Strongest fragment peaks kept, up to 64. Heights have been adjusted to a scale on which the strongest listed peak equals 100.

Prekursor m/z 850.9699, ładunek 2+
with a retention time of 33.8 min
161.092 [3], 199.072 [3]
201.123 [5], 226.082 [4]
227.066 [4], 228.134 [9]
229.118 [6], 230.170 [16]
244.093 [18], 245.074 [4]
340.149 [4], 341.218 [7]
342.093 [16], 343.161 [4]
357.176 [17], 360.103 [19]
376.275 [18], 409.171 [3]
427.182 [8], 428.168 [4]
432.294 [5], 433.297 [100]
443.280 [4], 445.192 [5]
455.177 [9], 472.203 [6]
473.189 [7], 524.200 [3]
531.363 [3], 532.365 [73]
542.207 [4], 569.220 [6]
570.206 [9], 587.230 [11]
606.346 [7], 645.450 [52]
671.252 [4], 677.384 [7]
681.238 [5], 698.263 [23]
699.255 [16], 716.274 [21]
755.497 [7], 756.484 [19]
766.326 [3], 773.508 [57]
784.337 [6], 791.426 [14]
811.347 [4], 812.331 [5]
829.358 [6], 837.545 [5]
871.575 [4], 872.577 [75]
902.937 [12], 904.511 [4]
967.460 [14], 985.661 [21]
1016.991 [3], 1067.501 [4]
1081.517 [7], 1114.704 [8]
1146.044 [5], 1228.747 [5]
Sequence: EDDLNEIVQLVGK[+229.1629] [99%]
Elemental formula: C71[13C]4H126N17[15N]O26; Error: +3.4 ppm; Matched intensity: 79%; Backbone bonds with an ion: 11 of 12; Neutral mass: 1699.925 Da
Assigned peaks:
161.092 [3] = ?, 199.072 [3] = ?
201.123 [5] = internal DL-CO, 226.082 [4] = internal NE-H2O
227.066 [4] = b2-H2O+, 228.134 [9] = internal LN
229.118 [6] = internal DL, 230.170 [16] = tag ion
244.093 [18] = internal NE, 245.074 [4] = b2+
340.149 [4] = ?, 341.218 [7] = internal IVQ
342.093 [16] = b3-H2O+, 343.161 [4] = internal DLN
357.176 [17] = internal LNE, 360.103 [19] = b3+
376.275 [18] = y1+, 409.171 [3] = ?
427.182 [8] = ?, 428.168 [4] = ?
432.294 [5] = ?, 433.297 [100] = y2+
443.280 [4] = ?, 445.192 [5] = a4+
455.177 [9] = b4-H2O+, 472.203 [6] = internal DLNE
473.189 [7] = b4+, 524.200 [3] = ?
531.363 [3] = ?, 532.365 [73] = y3+
542.207 [4] = ?, 569.220 [6] = b5-H2O+
570.206 [9] = b5-NH3+, 587.230 [11] = b5+
606.346 [7] = ?, 645.450 [52] = y4+
671.252 [4] = ?, 677.384 [7] = ?
681.238 [5] = ?, 698.263 [23] = b6-H2O+
699.255 [16] = ?, 716.274 [21] = b6+
755.497 [7] = ?, 756.484 [19] = y5-NH3+
766.326 [3] = ?, 773.508 [57] = y5+
784.337 [6] = ?, 791.426 [14] = ?
811.347 [4] = b7-H2O+, 812.331 [5] = b7-NH3+
829.358 [6] = b7+, 837.545 [5] = ?
871.575 [4] = ?, 872.577 [75] = y6+
902.937 [12] = ?, 904.511 [4] = ?
967.460 [14] = ?, 985.661 [21] = y7+
1016.991 [3] = ?, 1067.501 [4] = ?
1081.517 [7] = ?, 1114.704 [8] = y8+
1146.044 [5] = ?, 1228.747 [5] = y9+

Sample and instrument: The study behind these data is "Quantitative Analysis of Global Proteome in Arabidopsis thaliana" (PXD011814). Species of origin: Arabidopsis thaliana. Sample details: material: seedling. The peptides result from digestion with trypsin. Instrument used: Q Exactive. Fragmentation used: HCD.